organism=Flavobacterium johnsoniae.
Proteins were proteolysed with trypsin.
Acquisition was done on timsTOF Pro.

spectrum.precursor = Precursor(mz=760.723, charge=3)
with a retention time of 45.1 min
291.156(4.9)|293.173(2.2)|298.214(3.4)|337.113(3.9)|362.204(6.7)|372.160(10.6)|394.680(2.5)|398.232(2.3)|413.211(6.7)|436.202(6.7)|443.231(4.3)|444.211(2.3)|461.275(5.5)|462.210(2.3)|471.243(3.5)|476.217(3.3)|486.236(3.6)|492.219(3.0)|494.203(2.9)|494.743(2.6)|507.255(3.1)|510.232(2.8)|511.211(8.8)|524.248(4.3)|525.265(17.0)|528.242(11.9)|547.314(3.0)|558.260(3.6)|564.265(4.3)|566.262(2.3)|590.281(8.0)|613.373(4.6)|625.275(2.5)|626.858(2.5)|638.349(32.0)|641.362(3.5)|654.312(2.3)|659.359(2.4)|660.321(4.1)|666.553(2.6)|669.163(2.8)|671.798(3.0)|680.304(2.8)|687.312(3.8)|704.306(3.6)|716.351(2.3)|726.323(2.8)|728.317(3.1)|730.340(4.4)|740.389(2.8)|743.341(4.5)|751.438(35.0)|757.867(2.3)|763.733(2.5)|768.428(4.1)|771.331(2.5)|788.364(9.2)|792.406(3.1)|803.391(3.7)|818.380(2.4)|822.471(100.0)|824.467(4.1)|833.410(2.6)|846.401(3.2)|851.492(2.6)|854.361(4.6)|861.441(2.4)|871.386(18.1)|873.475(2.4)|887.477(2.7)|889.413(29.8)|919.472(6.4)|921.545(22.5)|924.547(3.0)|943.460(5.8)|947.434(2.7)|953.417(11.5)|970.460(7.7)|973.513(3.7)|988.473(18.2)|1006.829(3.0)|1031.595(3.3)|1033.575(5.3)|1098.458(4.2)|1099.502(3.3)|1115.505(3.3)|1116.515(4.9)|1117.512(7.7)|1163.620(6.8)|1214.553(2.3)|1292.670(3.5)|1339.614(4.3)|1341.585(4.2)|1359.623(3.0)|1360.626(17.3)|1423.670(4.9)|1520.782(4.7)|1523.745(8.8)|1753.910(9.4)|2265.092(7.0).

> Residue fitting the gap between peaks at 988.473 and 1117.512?
The gap amounts to 129.039; the matching residue is glutamate (E) at residue mass 129.043.

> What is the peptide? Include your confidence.
- QGLNDPYTVENQVAIIYAGSK	high, 99%

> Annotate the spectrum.
ion	m/z
internal AII	298.214
y4	362.204
b4	413.211
internal TVEN	444.211
y9++	461.275
y5-H2O	507.255
b5-H2O	510.232
b5-NH3	511.211
y5	525.265
b5	528.242
internal PYTVE	590.281
y6	638.349
y7	751.438
b7-NH3	771.331
b7	788.364
y8	822.471
b8-H2O	871.386
b8	889.413
y9	921.545
b9-H2O	970.460
b9	988.473
y10-H2O	1031.595
b10-H2O	1099.502
b10	1117.512
y11	1163.620
b11-NH3	1214.553
y12	1292.670
b12-H2O	1341.585
b12	1359.623

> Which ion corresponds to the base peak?
m/z 822.471: y8, the last 8 residues (AIIYAGSK), charge 1+.